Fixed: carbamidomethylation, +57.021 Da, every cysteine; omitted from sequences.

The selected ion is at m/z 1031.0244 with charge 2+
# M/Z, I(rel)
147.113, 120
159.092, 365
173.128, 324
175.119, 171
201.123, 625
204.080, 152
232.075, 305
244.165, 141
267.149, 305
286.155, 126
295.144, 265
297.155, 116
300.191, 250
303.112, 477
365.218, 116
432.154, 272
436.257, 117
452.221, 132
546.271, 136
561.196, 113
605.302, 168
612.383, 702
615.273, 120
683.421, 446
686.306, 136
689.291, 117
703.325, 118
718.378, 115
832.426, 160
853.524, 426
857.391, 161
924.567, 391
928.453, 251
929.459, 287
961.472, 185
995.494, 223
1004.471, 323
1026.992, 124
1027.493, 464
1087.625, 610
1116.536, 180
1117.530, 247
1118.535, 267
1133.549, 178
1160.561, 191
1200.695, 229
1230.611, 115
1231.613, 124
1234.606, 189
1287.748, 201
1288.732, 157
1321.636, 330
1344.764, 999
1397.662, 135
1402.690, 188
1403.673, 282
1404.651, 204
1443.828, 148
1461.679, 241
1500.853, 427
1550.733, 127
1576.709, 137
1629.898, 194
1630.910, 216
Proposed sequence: CAAEEGVGSLYAGLAPNILR - 99%
Modified residues: only the fixed ones | Formula: C89H145N25O29S | Calculated mass: 2060.0361 Da | Protein match: Oxoglutarate/malate translocator (Esi_0206_0009, D8LI74) | Taxon: Ectocarpus siliculosus | Neutral mass: 2060.034 Da
Ion assignments: y(1) = 175.119 | y(5) = 612.383 | y(6) = 683.421 | y(8) = 853.524 | y(9) = 924.567 | y(10) = 1087.625 | y(12) = 1287.748 | y(13) = 1344.764 | y(14) = 1443.828 | y(15) = 1500.853 | y(16) = 1629.898 | b(2) = 232.075 | b(3) = 303.112 | b(4) = 432.154 | b(5) = 561.196 | a(2) = 204.080 | y(16) 13C = 1630.910
Likely also present: TVVWNGPM(+15.99)GVFEYEAFAK [z=2] - y(1) = 147.113 | b(2) = 201.123 | b(3) = 300.191 | y(3) = 365.218 | y(4) = 436.257 | y(8) = 1004.471 | y(10) = 1160.561 | y(12) = 1404.651 | y(13) = 1461.679

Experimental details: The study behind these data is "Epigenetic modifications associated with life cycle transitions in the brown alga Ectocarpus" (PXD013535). Organism(s): Ectocarpus siliculosus. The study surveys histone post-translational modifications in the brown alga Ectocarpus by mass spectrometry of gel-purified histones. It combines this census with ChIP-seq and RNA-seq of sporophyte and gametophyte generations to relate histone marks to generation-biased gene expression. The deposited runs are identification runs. Recorded for this sample: strain: Ec32; material: histones from isolated nuclei; extract: acid-extracted histones, SDS-PAGE gel band, protease digest. Proteins were proteolysed with trypsin. Fragment spectra were generated by HCD and measured on Q Exactive HF-X.